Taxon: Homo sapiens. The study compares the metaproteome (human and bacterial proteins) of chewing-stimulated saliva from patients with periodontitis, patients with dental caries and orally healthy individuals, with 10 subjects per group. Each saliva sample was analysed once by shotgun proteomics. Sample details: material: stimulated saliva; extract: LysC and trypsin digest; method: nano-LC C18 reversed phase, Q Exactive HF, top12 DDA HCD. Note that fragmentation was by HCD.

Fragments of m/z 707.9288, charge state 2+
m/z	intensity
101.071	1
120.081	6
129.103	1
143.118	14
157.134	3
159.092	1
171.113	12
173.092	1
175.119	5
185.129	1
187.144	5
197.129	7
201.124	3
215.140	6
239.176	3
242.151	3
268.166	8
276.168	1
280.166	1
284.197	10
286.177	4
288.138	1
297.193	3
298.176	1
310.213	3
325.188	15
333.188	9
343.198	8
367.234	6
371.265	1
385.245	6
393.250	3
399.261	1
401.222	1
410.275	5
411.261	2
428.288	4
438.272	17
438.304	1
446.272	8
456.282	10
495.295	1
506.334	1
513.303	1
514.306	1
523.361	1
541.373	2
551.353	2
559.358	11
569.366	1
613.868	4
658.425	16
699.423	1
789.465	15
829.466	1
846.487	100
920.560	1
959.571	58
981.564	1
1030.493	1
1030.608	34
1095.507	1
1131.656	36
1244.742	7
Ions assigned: 175.119 y1, 276.168 y2, 333.188 y3, 446.272 y4, 559.358 y5, 658.425 y6, 789.465 y7, 846.487 y8, 959.571 y9, 1030.608 y10, 1131.656 y11, 1244.742 y12, 171.113 b2, 284.197 b3, 385.245 b4, 456.282 b5, 569.366 b6, 829.466 y8-NH3, 613.868 y12-H2O++, 367.234 b4-H2O, 438.272 b5-H2O, 551.353 b6-H2O, 143.118 a2, 428.288 a5, 541.373 a6, 157.134 int. AI-CO, 173.092 int. TA, 185.129 int. AI, 187.144 int. LT-CO, 197.129 int. LT-H2O, 215.140 int. LT, 242.151 int. AIG, 268.166 int. LTA-H2O, 286.177 int. LTA, 288.138 int. GMV, 343.198 int. TAIG, 399.261 int. ILTA, 401.222 int. IGMV
Putative IDs:
#1 GILTAIGMVLLGTR [99%]
Elemental formula: C63H115N17O17S
Theoretical neutral mass: 1413.8378 Da
Precursor error: +3.7 ppm
Protein: Serpin B13 (SERPINB13, Q9UIV8)
Location: 33-46